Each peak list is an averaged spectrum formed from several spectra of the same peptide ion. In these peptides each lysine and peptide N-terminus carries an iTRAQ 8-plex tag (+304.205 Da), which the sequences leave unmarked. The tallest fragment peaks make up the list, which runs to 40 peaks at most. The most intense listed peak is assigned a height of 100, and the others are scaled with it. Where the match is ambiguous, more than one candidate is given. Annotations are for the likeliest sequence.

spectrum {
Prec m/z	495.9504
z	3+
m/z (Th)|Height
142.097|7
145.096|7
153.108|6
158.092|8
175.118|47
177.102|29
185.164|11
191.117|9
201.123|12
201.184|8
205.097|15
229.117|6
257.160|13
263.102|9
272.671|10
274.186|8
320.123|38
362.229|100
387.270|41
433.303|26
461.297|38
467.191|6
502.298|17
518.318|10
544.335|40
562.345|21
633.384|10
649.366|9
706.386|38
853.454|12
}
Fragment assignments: 158.09 -> y1-NH3 | 175.12 -> y1 | 177.10 -> internal-FG-CO | 201.12 -> internal-VT | 205.10 -> internal-FG | 229.12 -> internal-DL | 257.16 -> y2-NH3 | 263.10 -> internal-FD | 274.19 -> y2 | 320.12 -> internal-GFD | 362.23 -> b1 | 387.27 -> y3 | 433.30 -> a2 | 461.30 -> b2 | 467.19 -> internal-FGFD | 502.30 -> y4 | 544.34 -> b3-H2O | 562.35 -> b3 | 633.38 -> b4 | 649.37 -> y5 | 706.39 -> y6 | 853.45 -> y7
Best candidate: GVTAFGFDLVR [99%]
Mods: only the fixed ones; Elemental formula: C62[13C]7H108N17[15N]O18; Calculated mass: 1484.8294 Da; Explained intensity: 89%; Cleavages seen: 10 of 10; Order not fixed by the main ion series: none

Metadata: The sample derives from Arabidopsis thaliana. The peptide ions were fragmented by HCD.